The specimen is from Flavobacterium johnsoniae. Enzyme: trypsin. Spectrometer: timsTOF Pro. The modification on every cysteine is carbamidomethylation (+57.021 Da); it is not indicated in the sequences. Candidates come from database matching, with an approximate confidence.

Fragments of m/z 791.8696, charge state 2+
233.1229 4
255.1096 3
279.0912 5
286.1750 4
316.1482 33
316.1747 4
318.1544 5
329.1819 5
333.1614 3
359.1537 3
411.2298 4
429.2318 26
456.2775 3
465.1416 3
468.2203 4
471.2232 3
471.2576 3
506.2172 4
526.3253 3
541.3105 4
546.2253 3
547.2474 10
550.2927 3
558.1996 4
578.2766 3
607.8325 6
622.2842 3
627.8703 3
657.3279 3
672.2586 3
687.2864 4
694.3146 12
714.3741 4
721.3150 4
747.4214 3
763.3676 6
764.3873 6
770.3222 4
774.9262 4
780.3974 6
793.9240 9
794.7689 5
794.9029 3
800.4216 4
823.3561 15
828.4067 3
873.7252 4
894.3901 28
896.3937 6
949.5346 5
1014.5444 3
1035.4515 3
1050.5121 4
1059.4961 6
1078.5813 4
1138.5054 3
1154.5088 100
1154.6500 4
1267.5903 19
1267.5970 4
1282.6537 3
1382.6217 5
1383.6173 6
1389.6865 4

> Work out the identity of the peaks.
ion	m/z
y4+	547.2474
y5+ +F	694.3146
y6+ +E	823.3561
y7+ +A	894.3901
y9+ +PY	1154.5088
y10+ +L	1267.5970
y11+ +D	1382.6217
b3+ +SLD	316.1482
b4+ +L	429.2318
b4-H2O+	411.2298
y11+ isotope	1383.6173

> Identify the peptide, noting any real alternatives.
SLDLPYAEFEDQR 99%

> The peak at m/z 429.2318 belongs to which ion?
The peak at m/z 429.2318 belongs to b4+, i.e. the first 4 residues (SLDL), charge 1+.

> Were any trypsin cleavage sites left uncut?
The peptide contains none.